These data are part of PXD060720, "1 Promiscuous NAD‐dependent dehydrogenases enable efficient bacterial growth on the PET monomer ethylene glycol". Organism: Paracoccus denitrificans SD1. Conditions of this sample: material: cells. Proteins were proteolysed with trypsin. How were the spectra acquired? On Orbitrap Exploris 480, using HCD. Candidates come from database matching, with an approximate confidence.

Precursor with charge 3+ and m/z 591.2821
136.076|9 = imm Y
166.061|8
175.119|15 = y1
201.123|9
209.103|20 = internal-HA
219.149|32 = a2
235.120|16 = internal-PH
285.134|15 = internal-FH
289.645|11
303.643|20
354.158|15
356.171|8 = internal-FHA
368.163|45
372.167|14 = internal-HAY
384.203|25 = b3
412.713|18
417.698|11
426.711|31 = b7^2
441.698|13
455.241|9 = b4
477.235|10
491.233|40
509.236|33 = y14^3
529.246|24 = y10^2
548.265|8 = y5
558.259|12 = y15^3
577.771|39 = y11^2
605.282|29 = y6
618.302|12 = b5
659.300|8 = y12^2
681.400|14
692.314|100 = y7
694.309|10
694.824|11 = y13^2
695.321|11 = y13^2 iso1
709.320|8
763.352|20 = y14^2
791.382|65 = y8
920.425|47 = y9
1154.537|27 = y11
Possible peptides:
1. VFHAYPHEVSGGMGQR	high, 99%
Mods: none; Elemental formula: C78H114N24O22S; Calculated mass: 1770.8260 Da; Mass error: -0.9 ppm; Backbone bonds with an ion: 12 of 15; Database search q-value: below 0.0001; Protein match: ABC transporter related protein (Pden_1251, A1B1G2); Protein positions: 146-161; Protein's organism: Paracoccus denitrificans; Order not shown by the fragments: G12-Q15